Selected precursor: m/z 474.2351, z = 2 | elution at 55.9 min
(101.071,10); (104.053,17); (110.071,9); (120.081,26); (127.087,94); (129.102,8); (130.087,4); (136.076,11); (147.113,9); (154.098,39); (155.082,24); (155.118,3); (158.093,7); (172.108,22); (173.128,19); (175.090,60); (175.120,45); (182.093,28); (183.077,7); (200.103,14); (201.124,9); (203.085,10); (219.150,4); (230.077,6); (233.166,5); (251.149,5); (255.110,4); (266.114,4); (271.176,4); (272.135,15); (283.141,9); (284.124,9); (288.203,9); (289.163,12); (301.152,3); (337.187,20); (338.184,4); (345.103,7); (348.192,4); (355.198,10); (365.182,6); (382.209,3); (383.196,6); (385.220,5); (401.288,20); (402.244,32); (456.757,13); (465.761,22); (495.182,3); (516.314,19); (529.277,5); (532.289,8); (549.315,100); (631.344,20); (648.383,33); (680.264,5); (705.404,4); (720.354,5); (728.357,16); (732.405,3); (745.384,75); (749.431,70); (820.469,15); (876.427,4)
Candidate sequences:
* AMNDDILR: very strong
Molecular formula: C38H66N12O14S
Precursor error: +1.5 ppm
Backbone bonds with an ion: 7 of 7
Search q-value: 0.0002
Protein match: Uncharacterized protein (A0A8R1WJ16)
Residues: 358-365
Taxon: Bombyx mori
Observed mass: 946.456 Da
Peak assignments:
ion	m/z
imm(M)	104.053
y1-NH3	158.093
a2	175.090
y1	175.120
b2	203.085
y2-NH3	271.176
y2	288.203
int. NDD	345.103
y3	401.288
y4	516.314
y5	631.344
y6-NH3	728.357
y6	745.384
y7	876.427
Another precursor seems to contribute: QATVFLNR (2+), giving b2 200.103, y2 289.163, b3 301.152, y3 402.244, y4 549.315, y5 648.383, y6 749.431, y7 820.469

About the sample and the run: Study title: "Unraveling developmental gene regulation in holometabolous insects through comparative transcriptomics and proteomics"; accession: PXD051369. Taxonomy: Bombyx mori. The sample: material: whole animal; time: egg, freshly laid (white); stage: egg. The digestion used trypsin. Data were collected with HCD fragmentation on Orbitrap Exploris 480.